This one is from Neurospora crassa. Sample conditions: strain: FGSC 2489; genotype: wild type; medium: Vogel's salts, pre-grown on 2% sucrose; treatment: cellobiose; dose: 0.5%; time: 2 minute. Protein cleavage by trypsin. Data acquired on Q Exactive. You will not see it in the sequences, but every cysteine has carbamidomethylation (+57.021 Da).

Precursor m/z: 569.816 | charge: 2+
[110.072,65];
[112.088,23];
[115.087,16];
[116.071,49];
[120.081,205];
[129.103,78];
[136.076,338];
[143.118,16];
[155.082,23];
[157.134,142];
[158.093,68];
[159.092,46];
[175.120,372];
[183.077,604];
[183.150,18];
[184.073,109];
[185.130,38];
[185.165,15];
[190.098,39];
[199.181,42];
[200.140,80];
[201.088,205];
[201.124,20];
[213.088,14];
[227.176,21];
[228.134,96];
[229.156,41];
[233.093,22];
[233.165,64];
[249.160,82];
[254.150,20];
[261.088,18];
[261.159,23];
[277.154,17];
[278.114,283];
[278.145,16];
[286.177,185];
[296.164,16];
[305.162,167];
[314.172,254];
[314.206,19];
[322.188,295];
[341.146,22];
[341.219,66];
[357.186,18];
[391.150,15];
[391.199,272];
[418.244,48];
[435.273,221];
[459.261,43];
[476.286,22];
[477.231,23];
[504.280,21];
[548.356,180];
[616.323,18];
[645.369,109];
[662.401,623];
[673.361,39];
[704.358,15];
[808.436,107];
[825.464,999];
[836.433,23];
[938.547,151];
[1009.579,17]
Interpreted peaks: 175.120 y1; 322.188 y2; 435.273 y3; 548.356 y4; 662.401 y5; 825.464 y6; 938.547 y7; 1009.579 y8; 201.088 b2; 314.172 b3; 477.231 b4; 704.358 b6; 158.093 y1-NH3; 305.162 y2-NH3; 418.244 y3-NH3; 645.369 y5-NH3; 808.436 y6-NH3; 183.077 b2-H2O; 296.164 b3-H2O; 286.177 a3; 157.134 AL-CO internal; 185.130 AL internal; 199.181 LI-CO internal; 200.140 NL-CO internal; 227.176 LI internal; 228.134 NL internal; 233.165 IF-CO internal; 249.160 LY-CO internal; 261.159 IF internal; 277.154 LY internal; 278.114 YN internal; 341.219 NLI internal; 391.199 LYN internal; 504.280 LYNL internal; 112.088 R-NH3 immonium; 120.081 F immonium; 136.076 Y immonium
Ranked matches: {"[+42.0106]-SALYNLIFR": "99%"}
Modified residues: acetylation on the N-terminus | Formula: C54H83N13O14 | Monoisotopic mass: 1137.6182 Da | Cleavages seen: 8 of 8 | Protein match: Cytochrome b-c1 complex subunit 9, mitochondrial (qcr9, Q7SGT7) | Position in protein: 2-10 | Species: Neurospora crassa